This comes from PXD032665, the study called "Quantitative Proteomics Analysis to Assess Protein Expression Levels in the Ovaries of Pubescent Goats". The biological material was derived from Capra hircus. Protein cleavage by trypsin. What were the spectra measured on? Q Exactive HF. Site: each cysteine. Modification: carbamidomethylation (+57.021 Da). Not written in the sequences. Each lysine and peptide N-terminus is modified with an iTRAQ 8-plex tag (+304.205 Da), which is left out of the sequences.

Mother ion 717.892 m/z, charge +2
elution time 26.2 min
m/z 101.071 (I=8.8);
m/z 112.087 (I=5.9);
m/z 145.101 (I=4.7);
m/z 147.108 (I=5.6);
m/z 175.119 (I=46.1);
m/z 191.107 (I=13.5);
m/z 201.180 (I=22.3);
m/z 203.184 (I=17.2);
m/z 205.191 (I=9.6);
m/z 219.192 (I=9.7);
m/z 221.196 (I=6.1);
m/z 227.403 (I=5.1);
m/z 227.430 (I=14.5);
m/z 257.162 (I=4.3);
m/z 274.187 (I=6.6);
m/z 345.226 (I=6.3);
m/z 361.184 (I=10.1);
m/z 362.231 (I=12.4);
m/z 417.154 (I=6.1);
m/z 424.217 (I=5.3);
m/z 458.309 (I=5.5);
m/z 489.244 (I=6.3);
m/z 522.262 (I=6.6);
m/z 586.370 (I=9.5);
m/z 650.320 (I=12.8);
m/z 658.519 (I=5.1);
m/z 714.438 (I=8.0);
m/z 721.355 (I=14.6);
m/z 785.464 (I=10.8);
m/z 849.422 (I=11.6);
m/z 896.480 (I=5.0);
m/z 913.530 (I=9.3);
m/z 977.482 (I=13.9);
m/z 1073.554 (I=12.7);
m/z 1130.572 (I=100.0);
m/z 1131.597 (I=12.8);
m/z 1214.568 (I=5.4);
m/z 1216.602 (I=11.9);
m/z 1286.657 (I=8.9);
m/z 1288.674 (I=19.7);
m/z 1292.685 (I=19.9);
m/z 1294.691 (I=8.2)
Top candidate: GCQAQQLAVR
Confidence in the match: almost certain
Monoisotopic mass: 1433.7716 Da; Intensity explained: 39%; Cleavages seen: 9 of 9; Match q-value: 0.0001; Stretches of unproven order: none
Annotation: y1 (175.119), y2 (274.187), y3 (345.226), y4 (458.309), y5 (586.370), y6 (714.438), y7 (785.464), y8 (913.530), y9 (1073.554), b1 (362.231), b2 (522.262), b3 (650.320), b4 (721.355), b5 (849.422), b6 (977.482), y2-NH3 (257.162), y8-NH3 (896.480), immonium Q (101.071), immonium R-NH3 (112.087)